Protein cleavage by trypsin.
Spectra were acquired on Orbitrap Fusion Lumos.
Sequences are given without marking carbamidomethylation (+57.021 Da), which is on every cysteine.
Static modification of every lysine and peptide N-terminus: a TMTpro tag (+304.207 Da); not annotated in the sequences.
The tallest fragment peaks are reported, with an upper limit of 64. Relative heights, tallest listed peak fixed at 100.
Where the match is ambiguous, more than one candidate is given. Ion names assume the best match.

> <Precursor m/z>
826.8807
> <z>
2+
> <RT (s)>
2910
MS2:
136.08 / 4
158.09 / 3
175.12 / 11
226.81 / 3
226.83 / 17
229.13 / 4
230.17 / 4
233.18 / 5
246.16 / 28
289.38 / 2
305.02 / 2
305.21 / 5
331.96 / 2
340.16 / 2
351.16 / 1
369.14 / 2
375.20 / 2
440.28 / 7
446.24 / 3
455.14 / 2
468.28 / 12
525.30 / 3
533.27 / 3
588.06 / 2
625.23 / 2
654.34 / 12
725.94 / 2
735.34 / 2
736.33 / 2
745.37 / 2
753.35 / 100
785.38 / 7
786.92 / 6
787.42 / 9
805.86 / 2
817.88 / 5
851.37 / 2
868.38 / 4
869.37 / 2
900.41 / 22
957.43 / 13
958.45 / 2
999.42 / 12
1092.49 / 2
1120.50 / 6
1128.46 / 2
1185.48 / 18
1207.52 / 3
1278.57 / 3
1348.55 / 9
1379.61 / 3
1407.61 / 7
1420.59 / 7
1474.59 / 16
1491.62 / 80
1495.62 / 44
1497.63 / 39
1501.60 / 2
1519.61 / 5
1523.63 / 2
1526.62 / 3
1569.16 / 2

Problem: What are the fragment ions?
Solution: 753.35: y7, 246.16: y2, 900.41: b5, 1185.48: y11, 957.43: b6, 999.42: y9, 654.34: b3, 468.28: b1, 175.12: y1, 1407.61: b10, 440.28: a1, 785.38: b4, 1120.50: b7, 305.21: tag ion, 817.88: precursor-H2O++, 868.38: y8, 136.08: immonium Y, 229.13: y2-NH3, 525.30: b2, 446.24: y4, 533.27: y5, 158.09: y1-NH3, 1278.57: b9, 1207.52: b8, 1379.61: a10, 1092.49: a7, 1128.46: y10, 736.33: y7-NH3, 735.34: y7-H2O, 375.20: y3

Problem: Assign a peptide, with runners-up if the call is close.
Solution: YGEMDGYSAEAR
Chance of being right: 99%

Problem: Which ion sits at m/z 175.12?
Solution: m/z 175.12 corresponds to y1, i.e. the last residue (R), charge 1+.

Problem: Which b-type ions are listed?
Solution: b1, b2, b3, b4, b5, b6, b7, b8, b9 and b10.

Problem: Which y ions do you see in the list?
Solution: y1, y2, y3, y4, y5, y7, y8, y9, y10 and y11.

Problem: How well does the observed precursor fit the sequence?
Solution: By calculation the m/z is 826.8809, which means an error of -0.3 ppm.